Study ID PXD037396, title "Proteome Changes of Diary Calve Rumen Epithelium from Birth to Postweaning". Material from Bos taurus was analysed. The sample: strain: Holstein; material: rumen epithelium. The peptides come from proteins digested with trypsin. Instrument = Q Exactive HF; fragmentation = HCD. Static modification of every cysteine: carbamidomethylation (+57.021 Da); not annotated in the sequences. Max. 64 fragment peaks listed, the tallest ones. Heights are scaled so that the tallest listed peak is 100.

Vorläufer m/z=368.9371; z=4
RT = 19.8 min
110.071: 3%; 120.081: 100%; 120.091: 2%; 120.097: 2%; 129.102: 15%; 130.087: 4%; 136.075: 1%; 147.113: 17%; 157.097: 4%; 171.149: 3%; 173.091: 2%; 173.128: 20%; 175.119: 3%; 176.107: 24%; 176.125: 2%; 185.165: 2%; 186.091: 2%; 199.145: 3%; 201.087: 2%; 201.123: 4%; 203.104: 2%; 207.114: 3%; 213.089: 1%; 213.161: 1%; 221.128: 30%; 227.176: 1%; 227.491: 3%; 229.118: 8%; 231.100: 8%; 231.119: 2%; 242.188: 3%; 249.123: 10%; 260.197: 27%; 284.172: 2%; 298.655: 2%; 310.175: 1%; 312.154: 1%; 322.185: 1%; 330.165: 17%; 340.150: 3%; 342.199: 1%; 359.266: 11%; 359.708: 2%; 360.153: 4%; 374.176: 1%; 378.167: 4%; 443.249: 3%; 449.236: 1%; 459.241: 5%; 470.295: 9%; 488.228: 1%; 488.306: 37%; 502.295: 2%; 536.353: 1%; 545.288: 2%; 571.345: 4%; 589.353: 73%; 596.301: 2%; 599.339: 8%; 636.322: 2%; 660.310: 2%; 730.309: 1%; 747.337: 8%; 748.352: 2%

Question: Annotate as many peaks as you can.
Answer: {"y(1) +R": 175.12, "y(2) +F": 322.19, "y(3) +H": 459.24, "y(4) +H": 596.30, "y(4)++": 298.66, "y(7)++ +SEY": 488.23, "b(2) +VV": 199.15, "a(2)": 171.15, "imm. H": 110.07, "imm. F": 120.08, "imm. Y": 136.08}

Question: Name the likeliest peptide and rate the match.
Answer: VVIADSEYHHFR
Est. probability: 99%
Could also be: none found